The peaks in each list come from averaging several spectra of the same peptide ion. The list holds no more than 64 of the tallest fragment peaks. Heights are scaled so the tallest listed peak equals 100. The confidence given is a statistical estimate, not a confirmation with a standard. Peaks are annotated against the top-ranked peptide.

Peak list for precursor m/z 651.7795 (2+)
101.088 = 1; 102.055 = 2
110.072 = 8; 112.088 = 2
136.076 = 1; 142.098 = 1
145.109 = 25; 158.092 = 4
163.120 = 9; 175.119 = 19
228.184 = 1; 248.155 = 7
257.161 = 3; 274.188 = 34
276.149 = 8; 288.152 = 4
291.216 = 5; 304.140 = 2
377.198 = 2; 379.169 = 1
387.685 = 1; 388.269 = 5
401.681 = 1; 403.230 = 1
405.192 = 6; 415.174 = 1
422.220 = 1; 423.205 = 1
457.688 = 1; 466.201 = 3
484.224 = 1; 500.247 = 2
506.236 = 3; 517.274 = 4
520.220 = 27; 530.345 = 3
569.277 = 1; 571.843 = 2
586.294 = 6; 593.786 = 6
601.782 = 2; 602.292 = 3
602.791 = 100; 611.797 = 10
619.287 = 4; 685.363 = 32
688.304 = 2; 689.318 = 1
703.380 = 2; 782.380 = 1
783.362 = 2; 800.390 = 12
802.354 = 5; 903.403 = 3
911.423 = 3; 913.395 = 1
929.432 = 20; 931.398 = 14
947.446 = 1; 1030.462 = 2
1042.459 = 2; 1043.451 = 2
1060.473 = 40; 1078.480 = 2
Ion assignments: y1+ +R at 175.119 | y2+ +V at 274.188 | y3+ +E at 403.230 | y4+ +N at 517.274 | b1+ +(itraq4)-M at 276.149 | b2+ +E at 405.192 | b3+ +D at 520.220 | b4+ +V at 619.287 | y1-NH3+ at 158.092 | y2-NH3+ at 257.161 | y4-NH3+ at 500.247 | y5-H3PO4+ at 586.294 | y6-H3PO4+ at 685.363 | y7-H3PO4+ at 800.390 | y8-H3PO4+ at 929.432 | b5-H3PO4+ at 688.304 | b6-H3PO4+ at 802.354 | b7-H3PO4+ at 931.398 | b8-H3PO4+ at 1030.462 | a1+ at 248.155 | a2+ at 377.198 | prec-H3PO4++ at 602.791 | imm(E) at 102.055 | imm(R-NH3) at 112.088 | whole tag at 145.109 | b5-H3PO4+ iso1 at 689.318
Putative IDs:
#1 (itraq4)-MEDVS(ph)NEVR	confident
Mods: an iTRAQ 4-plex tag on the N-terminus and phosphorylation on S5
Molecular formula: C46[13C]3H84N14[15N]O22PS
Calculated mass: 1301.5445 Da
Backbone bonds with an ion: 8 of 8

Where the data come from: This one is from Mus musculus. Frag. method: HCD.